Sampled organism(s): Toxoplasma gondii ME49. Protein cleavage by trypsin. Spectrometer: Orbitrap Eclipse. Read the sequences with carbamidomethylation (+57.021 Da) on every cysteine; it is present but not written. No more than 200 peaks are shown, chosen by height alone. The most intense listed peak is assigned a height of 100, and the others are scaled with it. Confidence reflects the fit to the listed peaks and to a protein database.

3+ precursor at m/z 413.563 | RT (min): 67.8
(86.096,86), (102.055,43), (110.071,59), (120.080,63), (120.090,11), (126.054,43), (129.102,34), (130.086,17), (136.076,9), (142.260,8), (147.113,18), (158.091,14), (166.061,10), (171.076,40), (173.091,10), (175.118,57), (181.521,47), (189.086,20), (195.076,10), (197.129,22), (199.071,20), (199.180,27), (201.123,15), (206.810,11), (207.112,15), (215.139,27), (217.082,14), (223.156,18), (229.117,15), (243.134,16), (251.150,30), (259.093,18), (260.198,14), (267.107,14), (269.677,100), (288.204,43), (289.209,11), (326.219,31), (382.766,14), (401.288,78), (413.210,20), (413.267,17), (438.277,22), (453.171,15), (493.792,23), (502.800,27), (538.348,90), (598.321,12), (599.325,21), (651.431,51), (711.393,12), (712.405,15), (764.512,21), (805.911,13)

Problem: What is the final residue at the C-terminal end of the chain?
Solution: R, arginine.

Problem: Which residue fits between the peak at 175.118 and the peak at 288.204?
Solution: The interval measures 113.086 and matches leucine or isoleucine (L/I), residue mass 113.084.

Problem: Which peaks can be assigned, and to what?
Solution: y1 +R 175.118 | y2 +L 288.204 | y3 +L 401.288 | y4 +H 538.348 | y4 2+ 269.677 | y5 +L 651.431 | y5 2+ 326.219 | y6 +L 764.512 | y6 2+ 382.766 | b2 +ES 217.082 | y1-NH3 158.091 | y7-H2O 2+ 438.277 | y8-H2O 2+ 502.800 | b2-H2O 199.071 | a1 102.055 | a2 189.086 | int EL-CO 215.139 | int LH-CO 223.156 | int EL 243.134 | int LH 251.150 | int EE 259.093 | L/I immonium 86.096 | H immonium 110.071 | y2 iso1 289.209

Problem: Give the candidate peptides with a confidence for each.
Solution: ESEELLHLLR
Probability correct: 99%

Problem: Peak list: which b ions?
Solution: b2.